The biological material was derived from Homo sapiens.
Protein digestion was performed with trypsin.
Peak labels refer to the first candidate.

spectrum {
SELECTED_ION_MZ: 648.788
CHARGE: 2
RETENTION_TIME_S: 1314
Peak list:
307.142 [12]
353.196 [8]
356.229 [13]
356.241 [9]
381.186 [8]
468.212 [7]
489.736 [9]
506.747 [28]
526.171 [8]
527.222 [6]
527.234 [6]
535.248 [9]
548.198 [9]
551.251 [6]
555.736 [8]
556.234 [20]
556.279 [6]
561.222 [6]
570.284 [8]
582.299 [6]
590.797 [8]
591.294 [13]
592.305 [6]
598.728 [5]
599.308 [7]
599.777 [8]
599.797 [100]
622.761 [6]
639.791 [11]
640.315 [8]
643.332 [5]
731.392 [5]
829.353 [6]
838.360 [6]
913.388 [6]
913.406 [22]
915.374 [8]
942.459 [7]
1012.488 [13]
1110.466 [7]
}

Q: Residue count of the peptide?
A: It has 11 residues.

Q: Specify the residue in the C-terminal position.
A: K, that is, lysine.

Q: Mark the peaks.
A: 307.142 y2; 829.353 y6; 527.222 y8^2; 1110.466 y9; 555.736 y9^2; 381.186 b4; 468.212 b5; 1012.488 y9-H3PO4; 506.747 y9-H3PO4^2; 556.279 y10-H3PO4^2; 599.797 parent-H3PO4^2; 639.791 parent-H2O^2

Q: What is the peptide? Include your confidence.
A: SVGHSIS(ph)IEC(cam)K (0.85); else SVGHS(ph)ISIEC(cam)K (0.15)
Same sequence; the site is what is uncertain.

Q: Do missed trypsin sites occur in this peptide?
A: There are none.

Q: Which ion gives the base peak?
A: Assignment for m/z 599.797: parent-H3PO4^2, i.e. the whole peptide after loss of phosphoric acid.

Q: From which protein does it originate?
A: Histone-lysine N-methyltransferase ASH1L (ASH1L, Q9NR48), residues 617 to 627.